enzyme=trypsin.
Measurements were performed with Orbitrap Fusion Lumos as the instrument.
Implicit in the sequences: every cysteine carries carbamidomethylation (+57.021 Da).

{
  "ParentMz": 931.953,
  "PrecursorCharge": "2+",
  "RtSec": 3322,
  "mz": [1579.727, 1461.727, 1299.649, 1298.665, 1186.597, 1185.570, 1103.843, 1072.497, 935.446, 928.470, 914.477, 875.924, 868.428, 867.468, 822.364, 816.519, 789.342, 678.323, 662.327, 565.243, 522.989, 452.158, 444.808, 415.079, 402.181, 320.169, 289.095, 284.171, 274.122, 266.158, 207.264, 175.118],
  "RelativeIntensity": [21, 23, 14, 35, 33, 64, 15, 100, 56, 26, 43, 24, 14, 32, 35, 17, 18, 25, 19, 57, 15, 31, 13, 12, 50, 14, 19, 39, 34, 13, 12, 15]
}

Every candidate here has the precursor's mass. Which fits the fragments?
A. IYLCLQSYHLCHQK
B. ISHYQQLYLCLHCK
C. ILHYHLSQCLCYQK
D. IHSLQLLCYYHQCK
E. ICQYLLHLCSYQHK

E = ICQYLLHLCSYQHK.

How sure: secure, 99%
Peak annotations: y8 = 1072.497, y9 = 1185.570, b4 = 565.243, y7 = 935.446, b3 = 402.181, y2 = 284.171, y6 = 822.364, y10 = 1298.665, b2 = 274.122, int CQY = 452.158, b7 = 928.470, b5 = 678.323, y11 = 1461.727, b12 = 1579.727, int CQ = 289.095, y5 = 662.327, y2-H2O = 266.158